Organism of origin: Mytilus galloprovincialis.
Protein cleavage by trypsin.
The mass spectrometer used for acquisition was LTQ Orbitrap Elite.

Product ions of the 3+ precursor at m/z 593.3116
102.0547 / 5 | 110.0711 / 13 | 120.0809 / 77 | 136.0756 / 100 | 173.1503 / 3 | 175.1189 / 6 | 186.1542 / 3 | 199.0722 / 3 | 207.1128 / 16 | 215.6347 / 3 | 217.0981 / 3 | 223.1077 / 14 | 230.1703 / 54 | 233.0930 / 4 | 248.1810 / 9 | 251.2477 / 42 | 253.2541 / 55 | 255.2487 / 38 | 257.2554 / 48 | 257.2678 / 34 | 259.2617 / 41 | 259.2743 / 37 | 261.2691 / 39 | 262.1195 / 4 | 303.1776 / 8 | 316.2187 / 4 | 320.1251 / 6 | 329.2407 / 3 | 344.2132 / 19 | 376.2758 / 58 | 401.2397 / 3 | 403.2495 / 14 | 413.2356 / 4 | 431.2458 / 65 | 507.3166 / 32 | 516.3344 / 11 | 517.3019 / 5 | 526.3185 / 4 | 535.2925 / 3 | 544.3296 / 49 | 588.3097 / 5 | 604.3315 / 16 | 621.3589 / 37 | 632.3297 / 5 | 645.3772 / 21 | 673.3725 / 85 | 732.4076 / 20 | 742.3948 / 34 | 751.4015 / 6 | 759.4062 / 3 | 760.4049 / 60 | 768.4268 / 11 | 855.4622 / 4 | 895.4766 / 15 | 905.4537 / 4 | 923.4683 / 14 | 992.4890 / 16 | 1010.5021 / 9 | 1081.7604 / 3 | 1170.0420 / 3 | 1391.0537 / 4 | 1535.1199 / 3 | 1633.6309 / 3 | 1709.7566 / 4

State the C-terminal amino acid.
Lysine, written K.

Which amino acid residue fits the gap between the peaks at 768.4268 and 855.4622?
The spacing of 87.0354 matches serine (S), whose residue mass is 87.0320.

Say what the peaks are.
y1+ +K[+229.1629] at 376.2758, y2+ +M at 507.3166, y3+ +N at 621.3589, y4+ +F at 768.4268, y5+ +S at 855.4622, b1+ +[+229.1629]-N at 344.2132, b2+ +S at 431.2458, b3+ +L at 544.3296, b4+ +E at 673.3725, b5+ +S at 760.4049, b6+ +Y at 923.4683, b7+ +S at 1010.5021, y3-NH3+ at 604.3315, y4-NH3+ at 751.4015, b2-H2O+ at 413.2356, b3-H2O+ at 526.3185, b5-H2O+ at 742.3948, b6-H2O+ at 905.4537, b7-H2O+ at 992.4890, a1+ at 316.2187, a2+ at 403.2495, a3+ at 516.3344, a4+ at 645.3772, a5+ at 732.4076, a6+ at 895.4766, int(FN) at 262.1195, imm(E) at 102.0547, imm(F) at 120.0809, imm(Y) at 136.0756, cleaved tag at 230.1703

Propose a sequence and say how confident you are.
[+229.1629]-NSLESYSFNMK[+229.1629]
Reliability: very high

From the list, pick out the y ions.
y1, y2, y3, y4 and y5.

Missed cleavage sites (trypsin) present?
No, none.

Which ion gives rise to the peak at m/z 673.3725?
The m/z 673.3725 peak is b4+, meaning the first 4 residues (NSLE), charge 1+.